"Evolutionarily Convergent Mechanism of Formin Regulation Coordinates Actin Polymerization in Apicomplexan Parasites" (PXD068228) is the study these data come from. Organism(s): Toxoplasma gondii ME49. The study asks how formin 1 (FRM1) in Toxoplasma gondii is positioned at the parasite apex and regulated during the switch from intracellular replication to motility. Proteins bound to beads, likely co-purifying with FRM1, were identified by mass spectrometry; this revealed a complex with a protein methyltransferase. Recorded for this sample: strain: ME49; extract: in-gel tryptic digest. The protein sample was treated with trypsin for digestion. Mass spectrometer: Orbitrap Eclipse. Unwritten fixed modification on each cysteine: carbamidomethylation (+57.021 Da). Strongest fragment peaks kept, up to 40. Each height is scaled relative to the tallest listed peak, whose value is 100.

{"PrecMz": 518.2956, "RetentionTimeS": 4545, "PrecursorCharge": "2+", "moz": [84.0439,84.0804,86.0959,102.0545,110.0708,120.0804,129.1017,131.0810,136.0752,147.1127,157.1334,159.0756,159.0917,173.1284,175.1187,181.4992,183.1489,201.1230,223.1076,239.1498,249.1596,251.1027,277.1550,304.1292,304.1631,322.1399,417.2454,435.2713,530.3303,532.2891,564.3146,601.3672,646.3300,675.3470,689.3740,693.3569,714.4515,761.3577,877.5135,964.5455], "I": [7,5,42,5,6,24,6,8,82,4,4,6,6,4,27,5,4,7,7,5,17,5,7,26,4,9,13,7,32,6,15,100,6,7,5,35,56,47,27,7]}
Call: ASYLALLER, high
Calculated monoisotopic mass: 1034.5760 Da; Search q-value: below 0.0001; From protein: C2H2-type domain-containing protein (TGME49_239070, S8FB06); Location: 323-331; Measured neutral mass: 1034.577 Da
Peak identities: 84.0439 (E-H2O immonium); 86.0959 (L/I immonium); 102.0545 (E immonium); 131.0810 (a(2)); 136.0752 (Y immonium); 159.0756 (b(2)); 175.1187 (y(1)); 223.1076 (internal-SY-CO); 249.1596 (internal-YL-CO); 251.1027 (internal-SY); 277.1550 (internal-YL); 304.1292 (b(3)-H2O); 304.1631 (y(2)); 322.1399 (b(3)); 417.2454 (y(3)); 530.3303 (y(4)); 601.3672 (y(5)); 714.4515 (y(6)); 877.5135 (y(7)); 964.5455 (y(8))
Likely also present: VRFENDVEEFLR (3+), giving 435.2713 (y(3)); 532.2891 (b(4)); 564.3146 (y(4)); 646.3300 (b(5)); 693.3569 (y(5)); 761.3577 (b(6))